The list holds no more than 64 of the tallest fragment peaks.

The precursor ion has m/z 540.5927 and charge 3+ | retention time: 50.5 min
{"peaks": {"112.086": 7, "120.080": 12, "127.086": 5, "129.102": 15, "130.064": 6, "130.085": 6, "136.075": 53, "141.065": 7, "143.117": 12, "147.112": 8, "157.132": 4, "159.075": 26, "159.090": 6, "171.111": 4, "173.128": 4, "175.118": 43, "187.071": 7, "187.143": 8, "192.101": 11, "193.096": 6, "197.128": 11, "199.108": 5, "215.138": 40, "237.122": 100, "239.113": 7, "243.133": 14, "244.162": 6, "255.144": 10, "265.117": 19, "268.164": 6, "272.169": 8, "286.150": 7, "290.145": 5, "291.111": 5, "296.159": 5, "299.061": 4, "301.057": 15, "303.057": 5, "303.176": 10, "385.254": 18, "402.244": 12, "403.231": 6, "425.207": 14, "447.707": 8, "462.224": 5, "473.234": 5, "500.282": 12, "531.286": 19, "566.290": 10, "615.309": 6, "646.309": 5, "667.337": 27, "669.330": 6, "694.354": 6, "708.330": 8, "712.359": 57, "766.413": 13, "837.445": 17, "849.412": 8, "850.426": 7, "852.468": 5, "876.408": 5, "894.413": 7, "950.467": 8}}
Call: TYELYTHPDDLPR (prob. 99%)
Mods: none
Chemical formula: C73H106N18O24
Calculated monoisotopic mass: 1618.7627 Da
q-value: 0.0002
Protein match: histidine kinase (NITMOv2_0513, A0A0K2G7X2)
Location: 612-624
Protein's organism: Nitrospira moscoviensis
Neutral mass: 1618.756 Da
Order not fixed by the main ion series: T1-Y2, E3-Y5
Peaks accounted for: Imm-R-NH3 = 112.086 | Imm-Y = 136.075 | y1 = 175.118 | a2 = 237.122 | int. TH = 239.113 | y2-NH3 = 255.144 | b2 = 265.117 | y2 = 272.169 | y3 = 385.254 | y7^2+ = 425.207 | y4 = 500.282 | y5 = 615.309 | y11-H2O^2+ = 669.330 | y6-H2O = 694.354 | y6 = 712.359 | y7 = 849.412 | y8 = 950.467
Likely interfering peptide: ELAVTYLDR (2+, m/z 540.29): b2 = 243.133 | y2 = 290.145 | y3 = 403.231 | y4 = 566.290 | y5 = 667.337 | y7 = 837.445

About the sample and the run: organism=Nitrospira moscoviensis. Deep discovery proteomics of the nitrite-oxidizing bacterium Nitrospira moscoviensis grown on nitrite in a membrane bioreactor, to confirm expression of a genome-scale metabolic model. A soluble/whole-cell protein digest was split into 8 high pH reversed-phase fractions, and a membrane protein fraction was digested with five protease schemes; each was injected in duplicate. Protease: trypsin. Instrument: Q Exactive.